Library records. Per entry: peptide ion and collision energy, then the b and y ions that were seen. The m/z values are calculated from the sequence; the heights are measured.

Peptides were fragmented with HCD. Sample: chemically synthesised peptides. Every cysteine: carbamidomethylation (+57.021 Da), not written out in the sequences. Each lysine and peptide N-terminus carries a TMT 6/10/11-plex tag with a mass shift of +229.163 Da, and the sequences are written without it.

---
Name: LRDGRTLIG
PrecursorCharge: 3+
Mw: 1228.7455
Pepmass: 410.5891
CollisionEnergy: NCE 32
moz: [189.123, 250.181, 307.695, 336.206, 343.254, 414.256, 464.780, 521.322, 559.356, 616.378, 731.405]
h: [71, 64, 86, 7, 21, 21, 21, 64, 7, 100, 50]
label: ["y2", "b2(2+)", "b3(2+)", "b4(2+)", "b1", "b5(2+)", "b6(2+)", "b7(2+)", "y5", "y6", "y7"]

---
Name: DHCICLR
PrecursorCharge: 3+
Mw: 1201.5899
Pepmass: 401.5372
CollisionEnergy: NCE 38
moz: [175.119, 241.632, 288.203, 321.647, 345.197, 429.707, 448.234, 482.256, 561.318, 642.287, 721.348]
h: [48, 20, 21, 10, 100, 2, 59, 65, 19, 8, 16]
label: ["y1", "b2(2+)", "y2", "b3(2+)", "b1", "y6(2+)", "y3", "b2", "y4", "b3", "y5"]

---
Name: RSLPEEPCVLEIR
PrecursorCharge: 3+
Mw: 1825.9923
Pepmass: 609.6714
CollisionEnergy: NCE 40
moz: [175.119, 193.639, 237.155, 288.203, 293.697, 342.224, 386.271, 406.745, 417.246, 443.744, 471.266, 519.793, 530.330, 586.387, 599.808, 629.398, 649.342, 683.440, 705.884, 770.406, 789.429, 812.483, 826.948, 886.482, 941.525, 1015.524, 1144.567, 1198.609, 1241.620]
h: [75, 12, 23, 100, 9, 17, 8, 57, 13, 10, 48, 19, 37, 8, 45, 38, 20, 3, 6, 5, 46, 29, 4, 84, 27, 11, 6, 5, 9]
label: ["y1", "b1(2+)", "b2(2+)", "y2", "b3(2+)", "b4(2+)", "b1", "b5(2+)", "y3", "y7(2+)", "b6(2+)", "b7(2+)", "y4", "b3", "b8(2+)", "y5", "b9(2+)", "b4", "b10(2+)", "b11(2+)", "y6", "b5", "b12(2+)", "y7", "b6", "y8", "y9", "b8", "y10"]

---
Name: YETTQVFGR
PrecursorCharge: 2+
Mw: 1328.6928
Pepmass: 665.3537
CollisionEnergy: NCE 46
moz: [175.119, 232.140, 379.209, 393.234, 478.277, 522.276, 606.336, 623.324, 707.383, 724.371, 808.431, 852.430, 937.474]
h: [100, 28, 25, 62, 14, 92, 12, 66, 25, 49, 24, 41, 7]
label: ["y1", "y2", "y3", "b1", "y4", "b2", "y5", "b3", "y6", "b4", "y7", "b5", "y8"]

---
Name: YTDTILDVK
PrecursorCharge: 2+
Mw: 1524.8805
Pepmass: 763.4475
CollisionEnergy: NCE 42
moz: [376.276, 393.234, 475.344, 494.281, 590.371, 609.308, 703.455, 710.356, 816.539, 823.440, 917.587, 936.524, 1032.614, 1051.551, 1133.661, 1150.619]
h: [60, 45, 100, 17, 28, 96, 21, 54, 5, 27, 11, 12, 4, 38, 6, 3]
label: ["y1", "b1", "y2", "b2", "y3", "b3", "y4", "b4", "y5", "b5", "y6", "b6", "y7", "b7", "y8", "b8"]